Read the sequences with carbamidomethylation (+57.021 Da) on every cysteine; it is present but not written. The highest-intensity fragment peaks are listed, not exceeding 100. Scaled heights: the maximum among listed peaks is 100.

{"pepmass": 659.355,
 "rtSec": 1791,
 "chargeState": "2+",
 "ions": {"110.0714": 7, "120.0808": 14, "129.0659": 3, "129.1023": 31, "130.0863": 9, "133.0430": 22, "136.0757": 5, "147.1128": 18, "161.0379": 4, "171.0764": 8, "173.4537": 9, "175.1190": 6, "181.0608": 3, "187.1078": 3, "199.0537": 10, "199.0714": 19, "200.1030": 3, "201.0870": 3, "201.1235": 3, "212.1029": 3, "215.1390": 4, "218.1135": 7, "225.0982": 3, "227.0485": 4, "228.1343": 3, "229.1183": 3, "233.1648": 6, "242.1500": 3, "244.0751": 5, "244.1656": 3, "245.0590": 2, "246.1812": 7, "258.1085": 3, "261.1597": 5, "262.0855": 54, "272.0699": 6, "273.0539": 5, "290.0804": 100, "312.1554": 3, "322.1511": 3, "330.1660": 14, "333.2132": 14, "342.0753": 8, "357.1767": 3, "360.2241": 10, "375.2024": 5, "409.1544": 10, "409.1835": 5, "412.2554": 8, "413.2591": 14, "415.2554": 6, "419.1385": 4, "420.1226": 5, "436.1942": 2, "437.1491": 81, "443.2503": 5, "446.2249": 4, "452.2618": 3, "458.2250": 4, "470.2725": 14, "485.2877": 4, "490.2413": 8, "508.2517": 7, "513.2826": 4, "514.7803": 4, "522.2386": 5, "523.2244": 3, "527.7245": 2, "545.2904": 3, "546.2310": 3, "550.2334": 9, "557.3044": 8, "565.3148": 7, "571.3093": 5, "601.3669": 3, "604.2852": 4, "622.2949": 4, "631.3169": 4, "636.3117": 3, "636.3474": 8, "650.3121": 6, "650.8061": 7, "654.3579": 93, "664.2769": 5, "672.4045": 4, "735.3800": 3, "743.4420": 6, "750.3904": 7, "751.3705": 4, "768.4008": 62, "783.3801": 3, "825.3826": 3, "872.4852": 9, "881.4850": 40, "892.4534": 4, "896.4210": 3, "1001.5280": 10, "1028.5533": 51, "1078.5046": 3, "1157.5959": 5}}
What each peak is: y1 +R = 175.1190; y3 +AE = 375.2024; y5 +LL = 601.3669; y6 +A = 672.4045; y7 +A = 743.4420; y8 +E = 872.4852; y9 +E = 1001.5280; y10++ +K = 565.3148; b4 = 446.2249; y4-H2O = 470.2725; b2-H2O = 171.0764
Call: TSKEEAALLAER
Probability: 90%
Mods: none; Elemental formula: C55H96N16O21; Calculated mass: 1316.6936 Da; Share of listed intensity explained: 7%; Bond coverage: 8 of 11; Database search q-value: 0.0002; Protein: diguanylate cyclase (SMUL_0859, A0AA86AK11); Location: 200-211; Organism: Sulfurospirillum multivorans

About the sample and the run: Species listed for the study: Sulfurospirillum multivorans and Sulfurospirillum cavolei NBRC 109482. The sample: material: cells; extract: crude extract, short SDS gel cleanup. Proteins were digested with trypsin. The fragmentation method was HCD, and the measurements were made on Orbitrap Fusion.